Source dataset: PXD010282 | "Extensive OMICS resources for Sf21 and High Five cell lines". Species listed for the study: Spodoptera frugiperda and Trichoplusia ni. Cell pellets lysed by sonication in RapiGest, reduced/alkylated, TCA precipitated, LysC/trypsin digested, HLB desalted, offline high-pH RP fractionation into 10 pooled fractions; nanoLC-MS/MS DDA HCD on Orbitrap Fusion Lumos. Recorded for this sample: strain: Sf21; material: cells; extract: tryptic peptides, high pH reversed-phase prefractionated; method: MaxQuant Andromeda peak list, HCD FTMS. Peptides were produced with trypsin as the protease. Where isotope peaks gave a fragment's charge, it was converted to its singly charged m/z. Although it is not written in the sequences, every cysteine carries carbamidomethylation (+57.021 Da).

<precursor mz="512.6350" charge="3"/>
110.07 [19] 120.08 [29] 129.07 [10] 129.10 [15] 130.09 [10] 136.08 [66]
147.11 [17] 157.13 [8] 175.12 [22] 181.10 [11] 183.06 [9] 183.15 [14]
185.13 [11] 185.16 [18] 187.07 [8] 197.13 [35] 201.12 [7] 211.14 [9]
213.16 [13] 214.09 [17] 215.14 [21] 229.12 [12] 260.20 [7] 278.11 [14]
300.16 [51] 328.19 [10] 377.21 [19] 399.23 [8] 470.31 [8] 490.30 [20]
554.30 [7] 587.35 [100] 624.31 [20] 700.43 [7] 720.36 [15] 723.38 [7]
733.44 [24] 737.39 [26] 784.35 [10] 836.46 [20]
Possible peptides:
#1 LGSSHAALVLPLTTR (very strong)
Precursor error: +0.0 ppm; Bonds covered: 7 of 14; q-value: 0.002; Precursor neutral mass: 1534.883 Da; Residues whose order the peaks leave open: L1-A7
Interpreted peaks:
110.07: H immonium
175.12: y1
377.21: y3
490.30: y4
587.35: y5
624.31: b7
700.43: y6
737.39: b8
836.46: b9